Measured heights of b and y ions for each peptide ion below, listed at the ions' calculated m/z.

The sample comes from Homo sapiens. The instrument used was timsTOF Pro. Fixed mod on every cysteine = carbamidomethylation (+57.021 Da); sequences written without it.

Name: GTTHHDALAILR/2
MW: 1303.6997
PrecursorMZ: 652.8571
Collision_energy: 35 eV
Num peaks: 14
397.183 29 b4+
401.287 24 y3+
472.324 41 y4+
534.242 27 b5+
585.408 34 y5+
649.269 30 b6+
656.445 55 y6+
720.306 56 b7+
771.472 54 y7+
833.390 20 b8+
904.427 26 b9+
908.531 100 y8+
1017.511 18 b10+
1045.590 19 y9+

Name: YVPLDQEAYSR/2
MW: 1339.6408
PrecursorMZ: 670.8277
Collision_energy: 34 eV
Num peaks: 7
496.251 100 y4+
625.294 19 y5+
753.353 68 y6+
868.380 50 y7+
981.464 30 y8+
1078.516 36 y9+
1079.504 99 b9+

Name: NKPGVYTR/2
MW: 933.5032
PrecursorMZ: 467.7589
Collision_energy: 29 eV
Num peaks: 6
243.145 34 b2+
276.167 20 y2+
439.230 26 y3+
538.298 30 y4+
595.320 73 y5+
692.373 100 y6+

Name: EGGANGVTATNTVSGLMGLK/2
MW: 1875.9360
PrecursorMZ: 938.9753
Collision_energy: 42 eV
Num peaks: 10
448.259 100 y4+
585.263 18 b7+
705.396 76 y7+
905.512 94 y9+
972.438 78 b11+
1019.555 61 y10+
1120.603 48 y11+
1191.640 88 y12+
1292.688 18 y13+
1448.778 61 y15+

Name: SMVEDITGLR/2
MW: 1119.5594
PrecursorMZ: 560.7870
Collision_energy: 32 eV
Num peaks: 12
219.080 21 b2+
288.203 20 y2+
318.148 35 b3+
345.224 10 y3+
446.272 63 y4+
447.191 12 b4+
559.356 36 y5+
562.218 21 b5+
674.383 69 y6+
776.349 22 b7+
803.426 100 y7+
902.494 85 y8+

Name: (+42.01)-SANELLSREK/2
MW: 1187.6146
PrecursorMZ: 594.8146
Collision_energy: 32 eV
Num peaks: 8
315.130 35 b3+
444.173 74 b4+
519.289 95 y4+
557.257 78 b5+
632.373 100 y5+
745.457 85 y6+
988.542 63 y8+
1059.579 47 y9+

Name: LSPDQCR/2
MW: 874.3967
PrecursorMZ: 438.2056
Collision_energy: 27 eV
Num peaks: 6
201.123 30 b2+
463.208 38 y3+
578.235 49 y4+
675.288 100 y5+
701.292 22 b6+
762.320 13 y6+

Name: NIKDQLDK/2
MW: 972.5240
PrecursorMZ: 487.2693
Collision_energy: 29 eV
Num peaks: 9
262.140 43 y2+
471.256 64 b4+
503.282 70 y4+
599.315 59 b5+
618.309 45 y5+
712.399 42 b6+
746.404 100 y6+
827.426 84 b7+
859.488 39 y7+